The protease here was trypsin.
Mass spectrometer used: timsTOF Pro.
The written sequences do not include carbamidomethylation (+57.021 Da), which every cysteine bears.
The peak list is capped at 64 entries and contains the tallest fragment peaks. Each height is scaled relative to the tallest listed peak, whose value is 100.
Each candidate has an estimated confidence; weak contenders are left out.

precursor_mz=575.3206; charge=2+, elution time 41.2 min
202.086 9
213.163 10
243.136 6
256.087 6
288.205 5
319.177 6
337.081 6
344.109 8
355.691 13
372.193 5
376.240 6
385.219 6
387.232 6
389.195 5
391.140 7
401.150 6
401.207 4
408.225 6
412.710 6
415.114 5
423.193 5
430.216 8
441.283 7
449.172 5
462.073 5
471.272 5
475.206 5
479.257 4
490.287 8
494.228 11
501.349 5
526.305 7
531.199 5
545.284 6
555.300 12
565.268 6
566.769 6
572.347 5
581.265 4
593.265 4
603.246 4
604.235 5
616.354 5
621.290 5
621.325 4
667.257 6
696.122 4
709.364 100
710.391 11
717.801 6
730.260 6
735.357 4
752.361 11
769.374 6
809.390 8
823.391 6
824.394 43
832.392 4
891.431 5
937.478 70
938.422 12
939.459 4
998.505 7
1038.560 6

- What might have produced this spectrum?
  IVLDPGFGFGK
P(correct): 0.99

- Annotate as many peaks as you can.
  y7 709.36
y9 937.48
y8 824.39
y5 555.30
b2 213.16
y4 408.23

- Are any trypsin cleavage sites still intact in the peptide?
  None present.

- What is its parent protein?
  Dihydropteroate synthase (folP, Q57DA1), residues 181 to 191.

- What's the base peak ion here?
  At m/z 709.364 the ion is y7, which denotes the last 7 residues (PGFGFGK), charge 1+.

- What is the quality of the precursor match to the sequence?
  Calc. m/z 575.3188, error +3.2 ppm.